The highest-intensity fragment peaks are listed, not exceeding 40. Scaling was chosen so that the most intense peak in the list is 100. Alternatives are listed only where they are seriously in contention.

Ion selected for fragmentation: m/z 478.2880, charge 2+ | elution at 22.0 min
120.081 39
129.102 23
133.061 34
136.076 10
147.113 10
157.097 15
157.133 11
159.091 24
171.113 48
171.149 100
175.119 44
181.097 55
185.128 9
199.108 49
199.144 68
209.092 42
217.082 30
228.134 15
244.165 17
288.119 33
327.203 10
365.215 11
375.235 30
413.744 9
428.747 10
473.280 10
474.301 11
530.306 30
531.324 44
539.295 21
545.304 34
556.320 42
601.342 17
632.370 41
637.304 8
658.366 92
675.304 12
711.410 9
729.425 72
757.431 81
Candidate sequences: {"VVVGAGGAGLR": "confident"}
Mods: none | Molecular formula: C41H74N14O12 | Error: +0.4 ppm | Cleavages seen: 6 of 10 | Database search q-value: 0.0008 | Observed mass: 954.561 Da | Specificity: one end was not made by the enzyme | Residues the ladder does not order: G7-L10
Marked peaks: a2 171.149, y1 175.119, b2 199.144, int VGA 228.134, int VVGA 327.203, y5 473.280, y6 530.306, y7 601.342, y8 658.366, y9 757.431

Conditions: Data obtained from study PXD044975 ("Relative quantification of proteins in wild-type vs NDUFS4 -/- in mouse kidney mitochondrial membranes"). The sample is from Mus musculus. The sample: material: kidney mitochondrial membranes; genotype: Ndufs4 knockout (-/-); health: Leigh syndrome model; time: age 4-5 weeks. Enzyme used for proteolysis: trypsin. The spectra come from Q Exactive HF, and fragmentation was by HCD.